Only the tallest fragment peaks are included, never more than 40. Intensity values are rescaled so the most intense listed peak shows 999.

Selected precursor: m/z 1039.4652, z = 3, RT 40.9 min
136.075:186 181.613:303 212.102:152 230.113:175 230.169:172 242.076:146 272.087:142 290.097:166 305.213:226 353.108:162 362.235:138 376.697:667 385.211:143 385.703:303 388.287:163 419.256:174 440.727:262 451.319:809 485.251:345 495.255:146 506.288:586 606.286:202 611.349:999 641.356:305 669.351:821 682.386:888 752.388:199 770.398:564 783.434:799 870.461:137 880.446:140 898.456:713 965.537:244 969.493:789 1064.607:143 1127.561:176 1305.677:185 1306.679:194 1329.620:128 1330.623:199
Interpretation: [+304.2071]-GGSYTQAASSDSAQGS[+79.9663]DVS[+79.9663]LTAC[+57.0215]K[+304.2071], probability 60%; else [+304.2071]-GGSYTQAASSDS[+79.9663]AQGSDVS[+79.9663]LTAC[+57.0215]K[+304.2071], probability 35%
Protein: HLA class I histocompatibility antigen, A alpha chain (HLA-A, P04439); Residues: 341-364; Observed mass: 3115.374 Da
Assignments (best match):
136.075 186 immonium Y
181.613 303 unknown
212.102 152 internal TQ-H2O
230.113 175 internal TQ
230.169 172 unknown
242.076 146 unknown
272.087 142 internal SSD-H2O
290.097 166 internal SSD
305.213 226 cleaved tag
353.108 162 unknown
362.235 138 b1
376.697 667 unknown
385.211 143 unknown
385.703 303 unknown
388.287 163 unknown
419.256 174 b2
440.727 262 unknown
451.319 809 y1
485.251 345 unknown
495.255 146 unknown
506.288 586 b3
606.286 202 unknown
611.349 999 y2
641.356 305 a4
669.351 821 b4
682.386 888 y3
752.388 199 b5-H2O
770.398 564 b5
783.434 799 y4
870.461 137 a6
880.446 140 b6-H2O
898.456 713 b6
965.537 244 y6-H3PO4
969.493 789 b7
1064.607 143 y7-H3PO4
1127.561 176 b9
1305.677 185 unknown
1306.679 194 unknown
1329.620 128 b11
1330.623 199 b11 13C

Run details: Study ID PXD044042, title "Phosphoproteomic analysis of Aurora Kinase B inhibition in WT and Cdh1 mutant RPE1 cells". The biological source of the sample is Homo sapiens. Recorded for this sample: strain: RPE1; material: cells; tmt mix: wild type and Cdh1 mutant, barasertib and untreated. Cleavage enzyme: trypsin. These are HCD spectra acquired on Orbitrap Eclipse.